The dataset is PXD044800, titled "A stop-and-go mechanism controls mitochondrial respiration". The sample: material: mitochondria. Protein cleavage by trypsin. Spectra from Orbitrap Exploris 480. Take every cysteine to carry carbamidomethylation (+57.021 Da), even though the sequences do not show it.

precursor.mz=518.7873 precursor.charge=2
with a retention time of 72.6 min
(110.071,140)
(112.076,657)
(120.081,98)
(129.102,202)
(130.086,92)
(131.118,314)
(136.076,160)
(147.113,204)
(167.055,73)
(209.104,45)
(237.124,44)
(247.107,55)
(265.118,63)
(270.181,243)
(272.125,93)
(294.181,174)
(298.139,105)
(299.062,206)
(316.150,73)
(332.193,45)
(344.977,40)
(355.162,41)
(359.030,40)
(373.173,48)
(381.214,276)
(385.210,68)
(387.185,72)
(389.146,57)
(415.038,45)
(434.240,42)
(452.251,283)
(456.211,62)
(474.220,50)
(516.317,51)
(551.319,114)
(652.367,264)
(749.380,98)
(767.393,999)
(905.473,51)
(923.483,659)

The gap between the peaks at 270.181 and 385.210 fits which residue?
The separation is 115.029, consistent with aspartate (D) at residue mass 115.027.

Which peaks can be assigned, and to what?
- imm F, 120.08
- y1-H2O, 129.10
- y1-NH3, 130.09
- y1, 147.11
- b2, 270.18
- int. K(+27.99)D, 272.13
- y2, 294.18
- int. DTV-H2O, 298.14
- int. DTV, 316.15
- int. K(+27.99)DT-H2O, 355.16
- int. K(+27.99)DT, 373.17
- y3, 381.21
- b3, 385.21
- int. DTVA, 387.19
- y4-H2O, 434.24
- y4, 452.25
- y5, 551.32
- y6, 652.37
- y7-H2O, 749.38
- y7, 767.39
- y8-H2O, 905.47
- y8, 923.48

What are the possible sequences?
LK(+27.99)DTVASFK
Assignment confidence: 90%

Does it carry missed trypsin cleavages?
Zero.

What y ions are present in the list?
y1, y2, y3, y4, y5, y6, y7 and y8.